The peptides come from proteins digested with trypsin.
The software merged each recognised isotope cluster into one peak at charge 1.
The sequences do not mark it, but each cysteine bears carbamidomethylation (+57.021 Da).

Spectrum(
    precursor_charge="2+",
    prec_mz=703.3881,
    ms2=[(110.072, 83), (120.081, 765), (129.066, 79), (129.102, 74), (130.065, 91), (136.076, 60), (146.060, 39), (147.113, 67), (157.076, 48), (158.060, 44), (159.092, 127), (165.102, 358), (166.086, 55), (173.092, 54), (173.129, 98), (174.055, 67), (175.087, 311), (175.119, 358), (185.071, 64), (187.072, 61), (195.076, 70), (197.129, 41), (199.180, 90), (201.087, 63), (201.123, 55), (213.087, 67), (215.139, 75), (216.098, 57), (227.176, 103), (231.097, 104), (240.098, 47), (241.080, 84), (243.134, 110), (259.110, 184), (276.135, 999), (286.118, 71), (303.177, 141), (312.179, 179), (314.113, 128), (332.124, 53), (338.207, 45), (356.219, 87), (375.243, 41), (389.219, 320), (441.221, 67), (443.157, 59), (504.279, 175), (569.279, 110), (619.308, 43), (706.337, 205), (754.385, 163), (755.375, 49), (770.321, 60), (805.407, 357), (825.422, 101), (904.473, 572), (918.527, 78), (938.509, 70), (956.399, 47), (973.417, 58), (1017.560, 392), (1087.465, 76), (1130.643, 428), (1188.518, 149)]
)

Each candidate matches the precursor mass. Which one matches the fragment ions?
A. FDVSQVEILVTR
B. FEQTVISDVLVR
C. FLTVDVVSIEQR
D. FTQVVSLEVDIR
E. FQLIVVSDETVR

E, that is, FQLIVVSDETVR. Matches (b and y ions) = 1 for A, 2 for B, 2 for C, 2 for D and 10 for E.

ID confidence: 0.99
Assigned peaks: 120.081 (F immonium); 173.129 (internal-TV-CO); 175.119 (y1); 199.180 (internal-LI-CO); 201.123 (internal-TV); 213.087 (internal-ET-H2O); 227.176 (internal-LI); 231.097 (internal-ET); 259.110 (b2-NH3); 276.135 (b2); 389.219 (b3); 504.279 (y4); 619.308 (y5); 706.337 (y6); 805.407 (y7); 904.473 (y8); 1017.560 (y9); 1130.643 (y10)